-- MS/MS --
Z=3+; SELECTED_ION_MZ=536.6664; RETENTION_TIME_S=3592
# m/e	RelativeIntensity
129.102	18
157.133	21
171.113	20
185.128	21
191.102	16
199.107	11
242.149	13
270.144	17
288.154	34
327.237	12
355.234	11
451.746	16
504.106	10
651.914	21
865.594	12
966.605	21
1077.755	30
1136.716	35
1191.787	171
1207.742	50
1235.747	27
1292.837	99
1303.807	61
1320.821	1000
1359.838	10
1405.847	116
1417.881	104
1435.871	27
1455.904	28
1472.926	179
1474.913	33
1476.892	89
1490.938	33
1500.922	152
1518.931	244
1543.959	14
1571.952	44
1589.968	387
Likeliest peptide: LAGLKILRVINEPTA
Match confidence: 99%
Not ruled out: none
Mods: none | Calculated monoisotopic mass: 1606.9770 Da | Mass error: +0.2 ppm | Matched intensity: 73% | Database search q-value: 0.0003 | Source protein: Heat shock 70 kDa protein 13 (HSPA13, Q2TBX4) | Position in protein: 192-206 | Order not fixed by the main ion series: L1-A2, K5-R8, V9-I10
Peak identities: a2 157.133, internal-GL 171.113, b2 185.128, y2 191.102, internal-PT 199.107, b3 242.149, y3-H2O 270.144, y3 288.154, a4 327.237, b4 355.234, b12-H2O^2 651.914, b8 865.594, b10 1077.755, b11 1191.787, y11-H2O 1235.747, a12 1292.837, b12-NH3 1303.807, b12 1320.821, y13-H2O 1405.847, b13 1417.881, y14-H2O 1476.892, a14 1490.938, b14-H2O 1500.922, b14 1518.931

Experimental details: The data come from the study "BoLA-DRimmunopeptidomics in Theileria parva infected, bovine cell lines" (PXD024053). Sampled organism(s): Bos taurus. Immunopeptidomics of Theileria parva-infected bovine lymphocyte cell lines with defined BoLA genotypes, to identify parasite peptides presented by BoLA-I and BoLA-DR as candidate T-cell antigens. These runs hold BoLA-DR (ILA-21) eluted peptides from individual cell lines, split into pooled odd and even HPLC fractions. Sample preparation did not include digestion with a protease.